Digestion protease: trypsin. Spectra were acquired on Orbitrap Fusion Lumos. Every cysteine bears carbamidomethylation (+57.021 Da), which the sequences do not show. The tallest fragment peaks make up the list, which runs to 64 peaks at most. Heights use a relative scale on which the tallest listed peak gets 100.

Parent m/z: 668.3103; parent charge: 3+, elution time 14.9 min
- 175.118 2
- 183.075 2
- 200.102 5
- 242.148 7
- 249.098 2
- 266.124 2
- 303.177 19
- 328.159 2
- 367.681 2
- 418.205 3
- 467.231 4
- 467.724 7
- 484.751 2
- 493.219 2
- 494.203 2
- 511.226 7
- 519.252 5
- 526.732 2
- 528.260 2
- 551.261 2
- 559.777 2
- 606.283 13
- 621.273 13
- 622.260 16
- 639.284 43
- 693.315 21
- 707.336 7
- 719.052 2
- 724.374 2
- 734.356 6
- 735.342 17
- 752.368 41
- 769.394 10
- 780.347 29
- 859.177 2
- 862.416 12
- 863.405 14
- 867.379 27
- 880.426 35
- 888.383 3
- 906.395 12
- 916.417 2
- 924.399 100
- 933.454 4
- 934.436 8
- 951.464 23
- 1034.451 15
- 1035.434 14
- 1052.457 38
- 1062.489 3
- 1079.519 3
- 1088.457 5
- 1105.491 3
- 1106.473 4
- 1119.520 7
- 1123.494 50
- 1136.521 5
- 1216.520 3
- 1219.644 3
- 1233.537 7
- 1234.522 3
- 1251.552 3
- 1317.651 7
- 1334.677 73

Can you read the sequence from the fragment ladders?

Precursor m/z 668.3103, charge 3+, neutral mass 2001.909 Da.

Start at 19.018 (water plus a proton) and follow the y series from the C-terminus:
y1 175.118: +156.100 = R
y2 303.177: +128.059 = Q
y3 418.205: +115.028 = D
y4 519.252: +101.047 = T
y5 606.283: +87.031 = S
y6 693.315: +87.032 = S
y7 780.347: +87.032 = S
y8 867.379: +87.032 = S
y9 924.399: +57.020 = G
y10 1052.457: +128.058 = Q
y11 1123.494: +71.037 = A
y12 1251.552: +128.058 = Q
What is left from the last y ion to MH+: 751.36 = a gap, not read here

From the N-terminus, the b series, with one proton (1.007) as its origin:
b2 266.124: +265.117 = a gap (could be H + Q, in either order)
b 511.226: +245.102 = a gap (could be M + N, in either order)
b 639.284: +128.058 = Q
b 752.368: +113.084 = L/I
b 880.426: +128.058 = Q
b 951.464: +71.038 = A
b 1079.519: +128.055 = Q

Combined: <265.117><245.102>QLQAQGSSSSTDQR. These steps give only the mass of each gap. Each L may be isoleucine.

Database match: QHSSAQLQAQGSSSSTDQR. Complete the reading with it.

265.117 = QH (calculated 265.117)
245.102 = SSA (calculated 245.101)
Calculated mass 2001.910 Da; observed 2001.909 Da.

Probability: 99%
Annotated peaks: 924.399 (y9), 1123.494 (y11), 639.284 (b6), 752.368 (b7), 1052.457 (y10), 880.426 (b8), 780.347 (y7), 867.379 (y8), 951.464 (b9), 693.315 (y6), 303.177 (y2), 735.342 (b7-17), 622.260 (b6-17), 1034.451 (y10-18), 1035.434 (y10-17), 863.405 (b8-17), 606.283 (y5), 621.273 (b6-18), 862.416 (b8-18), 906.395 (y9-18), 934.436 (b9-17), 1233.537 (y12-18), 242.148 (internal-QL), 1119.520 (b11-17), 511.226 (b5), 467.724 (b9-17^2), 734.356 (b7-18), 519.252 (y4), 200.102 (internal-AQ), 467.231 (b9-18^2), 1106.473 (y11-17), 933.454 (b9-18), 1251.552 (y12), 418.205 (y3), 1105.491 (y11-18), 1234.522 (y12-17), 1062.489 (b10-17), 1079.519 (b10), 526.732 (y10^2), 367.681 (b7-18^2), 266.124 (b2), 494.203 (b5-17), 249.098 (b2-17), 175.118 (y1), 493.219 (b5-18), 328.159 (internal-QAQ), 724.374 (a7)